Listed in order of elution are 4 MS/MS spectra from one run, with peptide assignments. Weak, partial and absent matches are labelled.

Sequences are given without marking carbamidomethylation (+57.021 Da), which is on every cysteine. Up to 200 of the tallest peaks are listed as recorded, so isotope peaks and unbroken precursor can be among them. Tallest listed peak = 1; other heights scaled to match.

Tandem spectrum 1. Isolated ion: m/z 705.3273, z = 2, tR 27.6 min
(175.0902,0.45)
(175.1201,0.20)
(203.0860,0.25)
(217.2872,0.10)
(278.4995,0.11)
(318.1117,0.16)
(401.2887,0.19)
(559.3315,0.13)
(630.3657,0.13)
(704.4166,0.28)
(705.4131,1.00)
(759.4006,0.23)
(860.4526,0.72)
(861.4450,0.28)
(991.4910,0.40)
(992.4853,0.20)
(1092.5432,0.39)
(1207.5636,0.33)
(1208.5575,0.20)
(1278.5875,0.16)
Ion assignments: 175.0902 a2, 175.1201 y1, 203.0860 b2, 318.1117 b3, 401.2887 y3, 630.3657 y5, 759.4006 y6, 860.4526 y7, 991.4910 y8, 1092.5432 y9, 1207.5636 y10, 1208.5575 y10+i, 1278.5875 y11
Top candidate: MADTMTENDLLR
Estimated confidence: 0.99
Not ruled out: none close
Chemical formula: C56H96N16O22S2; Precursor mass error: +5.2 ppm; Backbone bonds with an ion: 9 of 11; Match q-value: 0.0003

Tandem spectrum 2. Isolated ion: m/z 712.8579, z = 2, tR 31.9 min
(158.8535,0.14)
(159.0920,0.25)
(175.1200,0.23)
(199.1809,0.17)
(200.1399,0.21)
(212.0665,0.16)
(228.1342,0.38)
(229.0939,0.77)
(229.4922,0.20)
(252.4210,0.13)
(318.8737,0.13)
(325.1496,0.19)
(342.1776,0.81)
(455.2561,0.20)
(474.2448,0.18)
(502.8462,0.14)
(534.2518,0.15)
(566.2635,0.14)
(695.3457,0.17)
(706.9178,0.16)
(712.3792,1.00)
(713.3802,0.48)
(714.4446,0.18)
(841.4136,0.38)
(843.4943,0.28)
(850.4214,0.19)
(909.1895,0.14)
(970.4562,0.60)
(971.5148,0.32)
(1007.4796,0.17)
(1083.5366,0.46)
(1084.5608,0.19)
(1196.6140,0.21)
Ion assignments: 175.1200 y1, 200.1399 int NL-CO, 212.0665 b2-NH3, 228.1342 int NL, 229.0939 b2, 325.1496 b3-NH3, 342.1776 b3, 455.2561 b4, 841.4136 y7, 970.4562 y8, 1083.5366 y9, 1196.6140 y10
Top candidate: NNLIEYISSTDR
Estimated confidence: 0.90
Not ruled out: none close
Chemical formula: C60H97N17O23; Precursor mass error: +4.9 ppm; Backbone bonds with an ion: 5 of 11; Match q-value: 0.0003

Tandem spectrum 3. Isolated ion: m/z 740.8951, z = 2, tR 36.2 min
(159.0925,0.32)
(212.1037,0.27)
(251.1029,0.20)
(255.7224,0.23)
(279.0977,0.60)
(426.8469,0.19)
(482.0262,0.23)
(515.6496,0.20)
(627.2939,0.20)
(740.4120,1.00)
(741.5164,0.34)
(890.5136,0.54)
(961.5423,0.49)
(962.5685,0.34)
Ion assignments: 251.1029 a2, 279.0977 b2, 890.5136 y9, 961.5423 y10
Top candidate: YDLQAGANIAGFLK
Estimated confidence: 0.60
Not ruled out: none close

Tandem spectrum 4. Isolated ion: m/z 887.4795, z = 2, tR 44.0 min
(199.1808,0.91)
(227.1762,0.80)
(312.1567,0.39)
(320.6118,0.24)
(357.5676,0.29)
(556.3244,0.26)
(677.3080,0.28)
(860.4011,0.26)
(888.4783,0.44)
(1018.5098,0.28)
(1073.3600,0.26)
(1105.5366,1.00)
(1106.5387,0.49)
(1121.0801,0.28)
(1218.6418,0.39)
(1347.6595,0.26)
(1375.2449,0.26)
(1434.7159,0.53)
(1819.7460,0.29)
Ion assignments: 199.1808 a2, 227.1762 b2, 556.3244 b5, 677.3080 y6, 1018.5098 y9, 1105.5366 y10, 1106.5387 y10+i, 1218.6418 y11, 1347.6595 y12, 1434.7159 y13
Top candidate: ILLSEISDILNEASEK
Estimated confidence: 0.90
Not ruled out: none close
Chemical formula: C77H132N18O29; Precursor mass error: +2.1 ppm; Backbone bonds with an ion: 7 of 15; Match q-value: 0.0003

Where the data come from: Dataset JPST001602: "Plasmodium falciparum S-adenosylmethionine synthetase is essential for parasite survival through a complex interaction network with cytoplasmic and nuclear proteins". The sample: organism: Plasmodium falciparum; strain: NF54; extract: streptavidin pull-down of biotinylated proteins; method: nanoLC-MS/MS Orbitrap Exploris 480 DDA positive mode. Peptides were generated by digestion with trypsin. Fragmentation was carried out by HCD.